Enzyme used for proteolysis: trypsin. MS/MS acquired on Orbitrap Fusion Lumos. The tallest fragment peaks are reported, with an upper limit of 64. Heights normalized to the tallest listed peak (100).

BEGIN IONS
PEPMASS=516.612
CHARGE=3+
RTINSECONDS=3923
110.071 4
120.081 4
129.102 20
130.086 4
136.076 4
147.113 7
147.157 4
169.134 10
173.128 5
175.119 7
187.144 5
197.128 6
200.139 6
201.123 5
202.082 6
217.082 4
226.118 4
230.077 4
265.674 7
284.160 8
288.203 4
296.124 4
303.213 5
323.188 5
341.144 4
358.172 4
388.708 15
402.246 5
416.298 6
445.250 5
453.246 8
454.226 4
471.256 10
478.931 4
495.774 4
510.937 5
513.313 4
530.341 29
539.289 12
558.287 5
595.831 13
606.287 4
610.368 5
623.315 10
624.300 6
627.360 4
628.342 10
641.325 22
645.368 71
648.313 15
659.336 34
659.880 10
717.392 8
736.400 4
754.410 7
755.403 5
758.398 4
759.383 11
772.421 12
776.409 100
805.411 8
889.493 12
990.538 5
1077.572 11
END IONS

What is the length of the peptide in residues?
It has 13 residues.

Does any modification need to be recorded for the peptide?
None.

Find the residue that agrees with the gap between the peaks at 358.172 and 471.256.
Subtraction gives 113.084, which matches the residue mass of leucine or isoleucine (L/I) (113.084).

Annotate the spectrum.
147.113 = y1 +K | 303.213 = y2 +R | 416.298 = y3 +I | 530.341 = y4 +N | 265.674 = y4(2+) | 645.368 = y5 +D | 323.188 = y5(2+) | 776.409 = y6 +M | 388.708 = y6(2+) | 889.493 = y7 +I | 445.250 = y7(2+) | 990.538 = y8 +T | 495.774 = y8(2+) | 1077.572 = y9 +S | 539.289 = y9(2+) | 595.831 = y10(2+) +L | 659.880 = y11(2+) +K | 717.392 = y12(2+) +D | 230.077 = b2 +ND | 358.172 = b3 +K | 471.256 = b4 +L | 558.287 = b5 +S | 659.336 = b6 +T | 772.421 = b7 +I | 623.315 = b11(2+) | 129.102 = y1-H2O | 130.086 = y1-NH3 | 200.139 = y3-NH3(2+) | 513.313 = y4-NH3 | 627.360 = y5-H2O | 628.342 = y5-NH3 | 758.398 = y6-H2O | 759.383 = y6-NH3 | 341.144 = b3-NH3 | 453.246 = b4-H2O | 454.226 = b4-NH3 | 641.325 = b6-H2O | 754.410 = b7-H2O | 202.082 = a2 | 510.937 = p-NH3(3+) | 173.128 = internal-LS-CO | 201.123 = internal-LS

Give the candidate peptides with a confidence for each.
NDKLSTIMDNIRK - 99%

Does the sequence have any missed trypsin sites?
The number of missed sites is 2: after K3 and R12.